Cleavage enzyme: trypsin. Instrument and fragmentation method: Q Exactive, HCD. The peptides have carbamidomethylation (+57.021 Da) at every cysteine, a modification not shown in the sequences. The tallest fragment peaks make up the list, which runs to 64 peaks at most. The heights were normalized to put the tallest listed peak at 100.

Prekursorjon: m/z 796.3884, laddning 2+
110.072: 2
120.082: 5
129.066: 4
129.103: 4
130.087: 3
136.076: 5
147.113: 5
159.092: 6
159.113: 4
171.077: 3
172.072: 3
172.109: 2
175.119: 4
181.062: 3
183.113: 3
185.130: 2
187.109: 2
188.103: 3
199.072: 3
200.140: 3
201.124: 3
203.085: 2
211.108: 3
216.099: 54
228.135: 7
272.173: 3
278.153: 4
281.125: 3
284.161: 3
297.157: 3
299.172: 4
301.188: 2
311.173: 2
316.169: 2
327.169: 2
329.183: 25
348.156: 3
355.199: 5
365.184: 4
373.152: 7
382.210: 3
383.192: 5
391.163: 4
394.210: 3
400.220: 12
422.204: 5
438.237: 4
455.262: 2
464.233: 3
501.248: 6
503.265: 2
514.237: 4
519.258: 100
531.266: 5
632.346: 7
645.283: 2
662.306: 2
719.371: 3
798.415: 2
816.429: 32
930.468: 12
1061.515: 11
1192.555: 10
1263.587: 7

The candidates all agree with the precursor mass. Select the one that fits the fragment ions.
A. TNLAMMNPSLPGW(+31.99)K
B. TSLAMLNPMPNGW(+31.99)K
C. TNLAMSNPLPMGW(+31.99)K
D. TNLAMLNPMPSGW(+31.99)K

Selected: A, TNLAMMNPSLPGW(+31.99)K.

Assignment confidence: strong
Annotated peaks: y1-H2O = 129.103, y1-NH3 = 130.087, y1 = 147.113, immonium W = 159.092, SL-H2O internal = 183.113, LA internal = 185.130, a2 = 188.103, b2-NH3 = 199.072, NL-CO internal = 200.140, SL internal = 201.124, AM internal = 203.085, b2 = 216.099, NL internal = 228.135, NLA internal = 299.172, a3 = 301.188, b3-H2O = 311.173, LAM internal = 316.169, b3 = 329.183, y2-NH3 = 348.156, SLPG internal = 355.199, y2 = 365.184, PGW(+31.99) internal = 373.152, b4-H2O = 382.210, b4-NH3 = 383.192, b4 = 400.220, y3 = 422.204, y4-H2O = 501.248, a5 = 503.265, b5-NH3 = 514.237, y4 = 519.258, b5 = 531.266, y5 = 632.346, b6-NH3 = 645.283, b6 = 662.306, y6 = 719.371, y7-H2O = 798.415, y7 = 816.429, y8 = 930.468, y9 = 1061.515, y10 = 1192.555, y11 = 1263.587